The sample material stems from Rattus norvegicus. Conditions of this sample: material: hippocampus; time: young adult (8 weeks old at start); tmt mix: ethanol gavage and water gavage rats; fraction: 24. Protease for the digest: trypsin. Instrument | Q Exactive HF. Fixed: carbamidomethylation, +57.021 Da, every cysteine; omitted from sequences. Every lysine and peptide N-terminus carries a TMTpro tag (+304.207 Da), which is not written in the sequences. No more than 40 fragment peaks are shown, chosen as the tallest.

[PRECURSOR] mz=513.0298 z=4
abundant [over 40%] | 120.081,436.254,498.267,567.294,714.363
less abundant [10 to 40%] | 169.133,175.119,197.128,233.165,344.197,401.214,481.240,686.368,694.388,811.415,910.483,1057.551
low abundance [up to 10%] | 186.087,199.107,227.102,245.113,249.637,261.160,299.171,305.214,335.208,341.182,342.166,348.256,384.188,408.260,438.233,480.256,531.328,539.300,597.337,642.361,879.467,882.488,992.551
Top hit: MMFPVFLGQPVPPER
Confidence: confident
Chemical formula: C90[13C]7H150N20[15N]2O22S2 | Calculated mass: 2048.0912 Da | Error: -0.5 ppm | Share of listed intensity explained: 96% | Cleavages seen: 12 of 14 | Neutral mass: 2048.090 Da
Assignments: 120.081: imm F, 498.267: y4, 714.363: b3, 567.294: b2, 436.254: b1, 910.483: b5, 169.133: int(PV-CO), 694.388: y6, 175.119: y1, 481.240: y4-NH3, 401.214: y3, 197.128: int(PV), 686.368: a3, 344.197: int(FPV), 811.415: b4, 1057.551: b6, 233.165: int(FL-CO), 384.188: y3-NH3, 261.160: int(FL), 879.467: y8, 408.260: a1, 539.300: a2, 882.488: a5, 305.214: intact tag, 249.637: y4++, 227.102: int(PE), 642.361: int(PVFLGQ), 186.087: int(GQ), 597.337: y5, 299.171: y5++, 480.256: y4-H2O, 992.551: y9, 199.107: int(PE-CO)